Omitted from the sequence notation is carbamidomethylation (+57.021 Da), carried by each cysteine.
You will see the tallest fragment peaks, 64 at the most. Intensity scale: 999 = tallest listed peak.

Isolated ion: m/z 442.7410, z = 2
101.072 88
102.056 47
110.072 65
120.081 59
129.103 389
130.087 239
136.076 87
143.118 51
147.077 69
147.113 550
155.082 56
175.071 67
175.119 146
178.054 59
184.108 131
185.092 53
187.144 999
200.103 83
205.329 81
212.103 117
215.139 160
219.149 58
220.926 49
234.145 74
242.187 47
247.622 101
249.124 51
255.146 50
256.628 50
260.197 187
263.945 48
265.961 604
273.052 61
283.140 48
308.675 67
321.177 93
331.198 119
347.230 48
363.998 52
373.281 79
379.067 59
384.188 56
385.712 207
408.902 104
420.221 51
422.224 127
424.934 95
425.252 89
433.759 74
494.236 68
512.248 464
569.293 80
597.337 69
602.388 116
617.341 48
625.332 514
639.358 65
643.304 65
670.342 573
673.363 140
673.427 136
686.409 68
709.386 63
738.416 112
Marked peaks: {"y1 +K": 147.113, "y2 +S": 234.145, "y3 +S": 321.177, "y4 +T": 422.224, "y5 +F": 569.293, "y6 +T": 670.342, "b2 +TI": 215.139, "y1-H2O": 129.103, "y1-NH3": 130.087, "a2": 187.144, "imm F": 120.081}
Peptide call: TITFTSSK
ID confidence: 0.99
Runners-up: n/a
Share of listed intensity explained: 37% | Backbone bonds with an ion: 6 of 7 | Protein's organism: Homo sapiens | Precursor neutral mass: 883.467 Da | Order not fixed by the main ion series: T1-I2

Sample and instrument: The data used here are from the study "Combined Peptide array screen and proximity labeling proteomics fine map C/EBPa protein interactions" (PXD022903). Biological source: Homo sapiens. The proteins had been digested by trypsin. MS2 fragmentation method: HCD.